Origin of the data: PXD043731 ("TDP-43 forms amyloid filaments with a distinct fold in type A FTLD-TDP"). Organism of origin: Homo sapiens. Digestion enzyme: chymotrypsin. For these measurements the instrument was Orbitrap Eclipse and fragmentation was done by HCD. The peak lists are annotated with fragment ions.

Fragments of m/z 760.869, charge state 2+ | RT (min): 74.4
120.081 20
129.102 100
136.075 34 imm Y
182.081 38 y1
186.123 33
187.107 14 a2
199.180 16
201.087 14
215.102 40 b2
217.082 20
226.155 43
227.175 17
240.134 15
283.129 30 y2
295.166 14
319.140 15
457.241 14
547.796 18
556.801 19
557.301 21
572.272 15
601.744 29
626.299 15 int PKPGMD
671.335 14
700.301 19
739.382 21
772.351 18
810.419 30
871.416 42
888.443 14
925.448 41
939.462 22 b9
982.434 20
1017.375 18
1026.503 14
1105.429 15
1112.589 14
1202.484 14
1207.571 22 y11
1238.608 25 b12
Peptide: VDVPKPGMDLADTY 0.90
Molecular formula: C67H105N15O23S | Intensity explained: 25% | Protein's organism: Homo sapiens | Precursor neutral mass: 1519.723 Da | Stretches of unproven order: V1-D2, P4-D9, L10-D12